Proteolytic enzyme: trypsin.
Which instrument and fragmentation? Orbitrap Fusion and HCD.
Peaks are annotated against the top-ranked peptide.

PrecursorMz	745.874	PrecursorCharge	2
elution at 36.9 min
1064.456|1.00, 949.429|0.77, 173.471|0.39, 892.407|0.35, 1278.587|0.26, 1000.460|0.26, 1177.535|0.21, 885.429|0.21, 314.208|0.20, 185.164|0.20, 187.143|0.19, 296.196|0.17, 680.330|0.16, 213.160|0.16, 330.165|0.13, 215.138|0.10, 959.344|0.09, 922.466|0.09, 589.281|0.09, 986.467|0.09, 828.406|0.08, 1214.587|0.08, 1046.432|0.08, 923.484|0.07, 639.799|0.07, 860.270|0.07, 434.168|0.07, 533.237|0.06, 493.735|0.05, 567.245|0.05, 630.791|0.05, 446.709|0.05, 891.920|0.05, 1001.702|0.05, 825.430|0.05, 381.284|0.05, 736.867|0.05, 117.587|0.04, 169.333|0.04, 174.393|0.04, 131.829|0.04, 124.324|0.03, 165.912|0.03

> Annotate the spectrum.
| m/z | ion |
|---|---|
| 185.164 | a2 |
| 187.143 | internal TI-CO |
| 213.160 | b2 |
| 215.138 | internal TI |
| 296.196 | b3-H2O |
| 314.208 | b3 |
| 330.165 | internal TID |
| 446.709 | y8²⁺ |
| 567.245 | y5 |
| 630.791 | y12-H2O²⁺ |
| 639.799 | y12²⁺ |
| 680.330 | y6 |
| 736.867 | precursor-H2O²⁺ |
| 828.406 | y8-CH4SO |
| 885.429 | y9-CH4SO |
| 892.407 | y8 |
| 949.429 | y9 |
| 1000.460 | y10-CH4SO |
| 1064.456 | y10 |
| 1177.535 | y11 |
| 1214.587 | y12-CH4SO |
| 1278.587 | y12 |

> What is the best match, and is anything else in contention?
LVTIDGPDLM[Oxidation]DSAK
Estimated confidence: 0.99

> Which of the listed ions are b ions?
b2 and b3.

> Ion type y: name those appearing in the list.
y5, y6, y8, y9, y10, y11 and y12.

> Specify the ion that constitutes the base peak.
At m/z 1064.456 the ion is y10, which denotes the last 10 residues (DGPDLMDSAK), charge 1+.

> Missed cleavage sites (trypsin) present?
It has none.